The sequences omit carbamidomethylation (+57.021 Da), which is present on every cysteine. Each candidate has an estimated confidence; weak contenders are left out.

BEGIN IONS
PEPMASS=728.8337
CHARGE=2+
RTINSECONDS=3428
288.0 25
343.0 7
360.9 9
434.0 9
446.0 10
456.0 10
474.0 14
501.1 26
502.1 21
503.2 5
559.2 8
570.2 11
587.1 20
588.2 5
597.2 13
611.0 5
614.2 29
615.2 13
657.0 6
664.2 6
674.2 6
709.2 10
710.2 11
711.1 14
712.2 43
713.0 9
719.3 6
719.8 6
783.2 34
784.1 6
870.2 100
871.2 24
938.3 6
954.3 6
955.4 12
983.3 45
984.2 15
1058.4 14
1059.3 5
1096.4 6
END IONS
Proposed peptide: MDNLLSAN(+0.98)YTDAK [95%]
Monoisotopic mass: 1455.6552 Da
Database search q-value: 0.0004
Precursor neutral mass: 1455.653 Da
Order taken from the database: M1-N3, T10-K13
Fragment annotation:
- y_8, 870.2
- y_9, 983.3
- y_6, 712.2
- y_7, 783.2
- y_8 iso1, 871.2
- b_5, 587.1
- y_9 iso1, 984.2
- b_4, 474.0
- y_5, 597.2
- b_5-NH3, 570.2
- a_4, 446.0
- b_4-H2O, 456.0
- b_3, 360.9
- y_6 iso1, 713.0
- y_4, 434.0
- a_5, 559.2
- b_3-H2O, 343.0
- b_6-NH3, 657.0
- b_6, 674.2
- y_7 iso1, 784.1
- precursor-H2O^2, 719.8
- b_5 iso1, 588.2

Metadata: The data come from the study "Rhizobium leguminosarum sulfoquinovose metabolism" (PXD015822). The sample was prepared from Rhizobium cf. leguminosarum. The study examines how Rhizobium leguminosarum metabolises sulfoquinovose by comparing whole-cell proteomes of cultures grown with and without sulfoquinovose. Five biological replicates per growth condition were analysed by label-free quantification. Recorded for this sample: material: whole cell lysate; treatment: sulfoquinovose. Peptides were generated by digestion with trypsin. Fragmentation was carried out by CID, with LTQ Orbitrap Elite as the instrument. Fragment masses are of low resolution, good to about 0.5 m/z.